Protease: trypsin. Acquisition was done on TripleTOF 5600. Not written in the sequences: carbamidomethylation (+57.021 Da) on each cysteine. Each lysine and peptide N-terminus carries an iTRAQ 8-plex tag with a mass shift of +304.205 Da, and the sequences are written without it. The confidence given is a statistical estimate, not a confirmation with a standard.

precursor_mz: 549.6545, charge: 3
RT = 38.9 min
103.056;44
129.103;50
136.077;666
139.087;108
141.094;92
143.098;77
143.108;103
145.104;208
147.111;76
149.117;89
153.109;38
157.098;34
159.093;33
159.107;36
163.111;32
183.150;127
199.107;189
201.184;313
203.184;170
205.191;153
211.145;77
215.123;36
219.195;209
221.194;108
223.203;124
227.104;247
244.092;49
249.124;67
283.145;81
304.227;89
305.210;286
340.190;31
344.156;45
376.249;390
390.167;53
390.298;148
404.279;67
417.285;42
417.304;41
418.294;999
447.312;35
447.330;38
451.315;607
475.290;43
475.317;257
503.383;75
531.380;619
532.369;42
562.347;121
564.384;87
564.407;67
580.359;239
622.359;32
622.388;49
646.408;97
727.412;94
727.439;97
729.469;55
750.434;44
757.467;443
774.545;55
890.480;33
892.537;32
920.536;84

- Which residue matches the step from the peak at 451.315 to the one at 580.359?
  Gap 129.044: glutamate (E), residue mass 129.043.

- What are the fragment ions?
  451.315: y1, 580.359: y2, 890.480: y4, 418.294: b1, 531.380: b2, 757.467: b4, 920.536: b5, 562.347: y2-H2O, 390.298: a1, 503.383: a2, 892.537: a5, 199.107: internal PE-CO, 211.145: internal LP, 227.104: internal PE, 390.167: internal PEY, 136.077: imm Y, 305.210: cleaved tag

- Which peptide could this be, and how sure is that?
  ILPEYFEK
Posterior probability: 99%
Competing matches: none close

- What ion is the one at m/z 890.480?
  The ion observed at m/z 890.480 is y4. It represents the last 4 residues (YFEK), charge 1+.